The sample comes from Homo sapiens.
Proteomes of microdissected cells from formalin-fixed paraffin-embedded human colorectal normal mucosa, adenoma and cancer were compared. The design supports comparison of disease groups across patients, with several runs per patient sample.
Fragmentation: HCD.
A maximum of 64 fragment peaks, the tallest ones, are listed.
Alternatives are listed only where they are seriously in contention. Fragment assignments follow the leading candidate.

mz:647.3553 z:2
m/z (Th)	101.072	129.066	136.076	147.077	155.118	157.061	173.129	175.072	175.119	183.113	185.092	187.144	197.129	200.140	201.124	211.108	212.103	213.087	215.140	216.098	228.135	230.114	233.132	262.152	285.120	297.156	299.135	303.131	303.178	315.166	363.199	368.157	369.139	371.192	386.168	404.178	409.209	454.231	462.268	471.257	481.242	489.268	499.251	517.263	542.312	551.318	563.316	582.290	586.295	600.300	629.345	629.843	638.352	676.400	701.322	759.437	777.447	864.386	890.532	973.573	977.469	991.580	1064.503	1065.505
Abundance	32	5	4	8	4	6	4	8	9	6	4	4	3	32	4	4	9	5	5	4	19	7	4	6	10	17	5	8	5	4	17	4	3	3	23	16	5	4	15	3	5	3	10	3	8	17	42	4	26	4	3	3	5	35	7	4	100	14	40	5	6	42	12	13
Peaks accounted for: 175.119 y1, 262.152 y2, 363.199 y3, 462.268 y4, 563.316 y5, 676.400 y6, 777.447 y7, 890.532 y8, 991.580 y9, 175.072 b2, 303.131 b3, 404.178 b4, 517.263 b5, 759.437 y7-18, 973.573 y9-18, 551.318 y10-18^2+, 157.061 b2-18, 285.120 b3-18, 386.168 b4-18, 499.251 b5-18, 600.300 b6-18, 147.077 a2, 489.268 a5, 638.352 precursor-18^2+, 173.129 internal TV-28, 183.113 internal TV-18, 187.144 internal TL-28, 197.129 internal TL-18, 201.124 internal TV, 212.103 internal QT-18, 215.140 internal TL, 216.098 internal SQ, 230.114 internal QT, 101.072 imm(Q)
Candidates:
1. SSQTLTLTVTSR: 99%
Mods: none
Molecular formula: C53H96N16O21
Theoretical neutral mass: 1292.6936 Da
Bonds covered: 10 of 11
Residues the ladder does not order: none